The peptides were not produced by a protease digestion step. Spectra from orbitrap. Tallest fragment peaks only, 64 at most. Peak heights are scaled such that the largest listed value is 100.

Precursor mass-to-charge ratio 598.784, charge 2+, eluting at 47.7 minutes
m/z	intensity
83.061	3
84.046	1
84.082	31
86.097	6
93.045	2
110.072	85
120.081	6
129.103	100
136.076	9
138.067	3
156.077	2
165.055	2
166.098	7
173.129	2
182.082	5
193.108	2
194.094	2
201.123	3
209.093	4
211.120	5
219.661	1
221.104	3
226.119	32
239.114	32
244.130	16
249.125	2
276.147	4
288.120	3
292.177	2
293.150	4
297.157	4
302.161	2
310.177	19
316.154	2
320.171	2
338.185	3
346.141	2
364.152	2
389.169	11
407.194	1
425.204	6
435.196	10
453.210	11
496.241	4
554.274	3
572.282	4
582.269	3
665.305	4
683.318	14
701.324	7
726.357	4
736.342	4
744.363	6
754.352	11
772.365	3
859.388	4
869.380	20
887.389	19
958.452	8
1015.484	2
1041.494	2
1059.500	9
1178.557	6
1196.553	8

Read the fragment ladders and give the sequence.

The precursor at m/z 598.784 with charge 2+ has a neutral mass of 1195.553 Da.

In the y series, reading runs from the C-terminus and begins at water plus a proton (19.018):
y1 182.082: +163.064 = Y
y2 310.177: +128.095 = K
y3 425.204: +115.027 = D
y4 496.241: +71.037 = A
y6 744.363: +248.122 = a gap, perhaps F + T
y7 859.388: +115.025 = D
y8 958.452: +99.064 = V
y9 1059.500: +101.048 = T
From the last y ion to the intact peptide (MH+): 137.06 = H

From a start of one proton (1.007), the b ions read from the N-terminal end:
b2 239.114: +238.107 = a gap, perhaps H + T
b3 338.185: +99.071 = V
b4 453.210: +115.025 = D
b6 701.324: +248.114 = a gap, perhaps F + T
b7 772.365: +71.041 = A
b8 887.389: +115.024 = D
b9 1015.484: +128.095 = K
From the last b ion to the whole peptide (MH+ - H2O): 163.07 = Y

So far the sequence reads HTVD[248.114]ADKY, with masses in place of the unread parts.

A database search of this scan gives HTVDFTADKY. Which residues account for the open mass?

248.114: FT, 248.116 by calculation
Peptide mass: 1195.551 Da (calculated).

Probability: 0.99
Peak annotations:
- immonium H, 110.072
- b2, 239.114
- immonium K-NH3, 84.082
- b8-H2O, 869.380
- y2, 310.177
- b8, 887.389
- internal-DK, 244.130
- b6-H2O, 683.318
- b7-H2O, 754.352
- b4, 453.210
- b4-H2O, 435.196
- y9, 1059.500
- immonium Y, 136.076
- y8, 958.452
- b6, 701.324
- y6, 744.363
- immonium F, 120.081
- y3, 425.204
- y1, 182.082
- a2, 211.120
- y4, 496.241
- y2-NH3, 293.150
- y7, 859.388
- b3, 338.185
- b7, 772.365
- internal-TAD, 288.120
- b2-H2O, 221.104
- internal-TV, 201.123
- b5-H2O, 582.269
- internal-DFT-H2O, 346.141
- b9, 1015.484
- b3-H2O, 320.171
- internal-DFT, 364.152
- internal-TV-CO, 173.129
- internal-FT, 249.125
- y9-H2O, 1041.494
- internal-TVD, 316.154
- y3-H2O, 407.194